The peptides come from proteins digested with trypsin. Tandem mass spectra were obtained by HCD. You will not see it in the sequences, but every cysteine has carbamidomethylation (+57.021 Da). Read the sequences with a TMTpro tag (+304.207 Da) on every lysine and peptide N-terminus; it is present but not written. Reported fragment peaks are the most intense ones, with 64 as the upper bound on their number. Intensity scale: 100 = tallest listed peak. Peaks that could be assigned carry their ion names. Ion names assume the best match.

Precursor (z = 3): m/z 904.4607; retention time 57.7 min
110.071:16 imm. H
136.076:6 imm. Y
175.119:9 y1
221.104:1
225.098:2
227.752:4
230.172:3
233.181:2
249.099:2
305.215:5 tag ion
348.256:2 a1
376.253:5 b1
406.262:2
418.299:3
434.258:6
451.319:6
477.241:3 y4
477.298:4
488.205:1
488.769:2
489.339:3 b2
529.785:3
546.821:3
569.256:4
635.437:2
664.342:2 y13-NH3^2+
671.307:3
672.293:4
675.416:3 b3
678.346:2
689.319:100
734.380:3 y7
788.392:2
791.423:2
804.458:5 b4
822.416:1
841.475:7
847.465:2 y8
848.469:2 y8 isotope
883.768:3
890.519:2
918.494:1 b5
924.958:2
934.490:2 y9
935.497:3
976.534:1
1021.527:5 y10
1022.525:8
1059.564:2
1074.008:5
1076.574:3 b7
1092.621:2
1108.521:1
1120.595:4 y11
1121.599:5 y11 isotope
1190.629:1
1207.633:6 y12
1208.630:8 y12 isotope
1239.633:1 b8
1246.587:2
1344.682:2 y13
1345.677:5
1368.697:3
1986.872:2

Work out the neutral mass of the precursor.
A neutral mass of 2710.360 Da follows from (m/z − 1.00728) × 3.

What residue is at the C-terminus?
Residue: arginine (R).

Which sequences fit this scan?
1) ALWENGTYQHSVSSLASVSSQR (prob. 99%)

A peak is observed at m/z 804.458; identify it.
At m/z 804.458 the ion is b4, which denotes the first 4 residues (ALWE), charge 1+.

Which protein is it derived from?
Protein FAM83B (FAM83B, Q5T0W9), residues 299 to 320.